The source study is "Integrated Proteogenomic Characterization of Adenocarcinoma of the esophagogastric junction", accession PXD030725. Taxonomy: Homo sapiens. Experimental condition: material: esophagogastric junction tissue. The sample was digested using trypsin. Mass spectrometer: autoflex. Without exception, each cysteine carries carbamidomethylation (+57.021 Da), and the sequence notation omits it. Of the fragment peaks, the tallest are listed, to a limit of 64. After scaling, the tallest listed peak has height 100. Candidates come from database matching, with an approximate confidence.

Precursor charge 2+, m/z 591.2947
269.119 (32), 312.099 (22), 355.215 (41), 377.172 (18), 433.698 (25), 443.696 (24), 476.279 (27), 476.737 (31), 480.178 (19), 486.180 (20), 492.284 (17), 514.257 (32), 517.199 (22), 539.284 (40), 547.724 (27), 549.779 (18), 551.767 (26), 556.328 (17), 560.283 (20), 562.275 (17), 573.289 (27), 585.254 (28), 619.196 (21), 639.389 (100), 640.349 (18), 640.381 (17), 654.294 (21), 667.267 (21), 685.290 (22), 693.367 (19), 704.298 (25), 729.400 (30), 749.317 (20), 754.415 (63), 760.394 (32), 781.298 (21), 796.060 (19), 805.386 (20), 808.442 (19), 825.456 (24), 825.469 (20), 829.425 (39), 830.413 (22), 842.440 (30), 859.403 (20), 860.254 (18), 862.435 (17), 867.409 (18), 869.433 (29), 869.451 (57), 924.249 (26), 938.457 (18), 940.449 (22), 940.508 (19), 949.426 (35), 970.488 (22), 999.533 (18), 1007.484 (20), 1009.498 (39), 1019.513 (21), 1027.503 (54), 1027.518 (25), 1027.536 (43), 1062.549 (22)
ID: [Delta:H(2)C(2)]-GAGTDDHTLIR
Confidence in the match: likely
Could also be: nothing close
Annotated peaks:
- y8-H2O 2+, 476.737
- y9 2+, 514.257
- y10 2+, 549.779
- y5, 639.389
- y6, 754.415
- b8, 781.298
- y7, 869.451
- y8, 970.488
- b10, 1007.484
- y9-H2O, 1009.498
- y9, 1027.518